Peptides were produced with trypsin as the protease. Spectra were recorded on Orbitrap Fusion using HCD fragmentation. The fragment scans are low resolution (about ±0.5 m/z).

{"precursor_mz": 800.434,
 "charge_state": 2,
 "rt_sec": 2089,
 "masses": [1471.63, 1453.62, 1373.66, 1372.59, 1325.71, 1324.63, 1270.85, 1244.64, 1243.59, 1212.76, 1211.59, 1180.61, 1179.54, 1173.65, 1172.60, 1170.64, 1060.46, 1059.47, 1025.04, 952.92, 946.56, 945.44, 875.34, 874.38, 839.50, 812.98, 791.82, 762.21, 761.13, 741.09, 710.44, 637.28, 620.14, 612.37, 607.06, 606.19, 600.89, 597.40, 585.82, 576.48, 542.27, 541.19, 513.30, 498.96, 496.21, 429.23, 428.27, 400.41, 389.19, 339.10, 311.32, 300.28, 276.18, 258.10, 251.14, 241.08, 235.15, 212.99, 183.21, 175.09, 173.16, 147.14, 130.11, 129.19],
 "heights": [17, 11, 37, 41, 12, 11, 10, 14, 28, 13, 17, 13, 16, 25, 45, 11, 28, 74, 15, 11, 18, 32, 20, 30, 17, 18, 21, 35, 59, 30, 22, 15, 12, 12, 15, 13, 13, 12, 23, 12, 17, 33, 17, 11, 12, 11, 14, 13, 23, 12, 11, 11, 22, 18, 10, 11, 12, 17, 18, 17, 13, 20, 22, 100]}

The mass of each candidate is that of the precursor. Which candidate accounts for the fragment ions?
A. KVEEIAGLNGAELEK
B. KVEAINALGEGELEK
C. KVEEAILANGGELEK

Answer: B
Counting the matched b and y ions gives 11 for A, 20 for B and 12 for C.

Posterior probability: 0.99
Fragment matches:
  129.19 y1-18
  1059.47 y10
  761.13 y7
  1172.60 y11
  1372.59 y13
  1373.66 y13 M+1
  762.21 y7 M+1
  541.19 b5
  945.44 y9
  874.38 y8
  1060.46 y10 M+1
  1243.59 y12
  1173.65 y11 M+1
  389.19 y3
  276.18 y2
  147.14 y1
  875.34 y8 M+1
  946.56 y9 M+1
  258.10 y2-18
  1211.59 b12
  513.30 a5
  839.50 b8
  1471.63 y14
  637.28 b6-18
  428.27 b4
  1244.64 y12 M+1
  1212.76 b12 M+1
  339.10 b3-18
  1324.63 b13
  1453.62 b14